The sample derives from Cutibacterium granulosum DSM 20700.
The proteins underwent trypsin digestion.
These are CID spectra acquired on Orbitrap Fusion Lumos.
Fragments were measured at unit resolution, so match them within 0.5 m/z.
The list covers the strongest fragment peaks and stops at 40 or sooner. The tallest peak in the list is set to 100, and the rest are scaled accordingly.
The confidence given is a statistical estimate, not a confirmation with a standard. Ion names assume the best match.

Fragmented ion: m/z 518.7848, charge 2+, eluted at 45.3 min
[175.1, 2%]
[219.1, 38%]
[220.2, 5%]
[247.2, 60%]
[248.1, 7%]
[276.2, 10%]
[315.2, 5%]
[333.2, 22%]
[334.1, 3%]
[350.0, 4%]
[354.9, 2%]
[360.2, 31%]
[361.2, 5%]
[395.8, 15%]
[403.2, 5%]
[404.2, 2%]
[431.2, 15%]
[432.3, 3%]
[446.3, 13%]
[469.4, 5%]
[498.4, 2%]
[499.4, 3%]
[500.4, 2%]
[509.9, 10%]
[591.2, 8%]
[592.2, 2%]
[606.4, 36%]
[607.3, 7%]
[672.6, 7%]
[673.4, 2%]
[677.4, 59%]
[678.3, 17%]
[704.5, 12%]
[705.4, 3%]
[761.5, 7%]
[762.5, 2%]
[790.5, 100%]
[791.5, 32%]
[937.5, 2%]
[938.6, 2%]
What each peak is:
| m/z | ion |
|---|---|
| 175.1 | y1 |
| 219.1 | a2 |
| 247.2 | b2 |
| 276.2 | y2 |
| 315.2 | y3-H2O |
| 333.2 | y3 |
| 360.2 | b3 |
| 361.2 | b3 iso1 |
| 395.8 | y7^2 |
| 403.2 | a4 |
| 431.2 | b4 |
| 432.3 | b4 iso1 |
| 446.3 | y4 |
| 469.4 | y8^2 |
| 509.9 | parent-H2O^2 |
| 591.2 | b5 |
| 592.2 | b5 iso1 |
| 606.4 | y5 |
| 607.3 | y5 iso1 |
| 677.4 | y6 |
| 678.3 | y6 iso1 |
| 704.5 | b6 |
| 705.4 | b6 iso1 |
| 761.5 | b7 |
| 762.5 | b7 iso1 |
| 790.5 | y7 |
| 791.5 | y7 iso1 |
| 937.5 | y8 |
Best hit: VFLAC[Carbamidomethyl]LGTR
Probability: 0.99
Modified residues: carbamidomethylation on C5
Chemical formula: C46H77N13O12S
Precursor mass error: +1.5 ppm
Matched intensity: 93%
Backbone bonds with an ion: 8 of 8
Observed mass: 1035.555 Da
Stretches of unproven order: none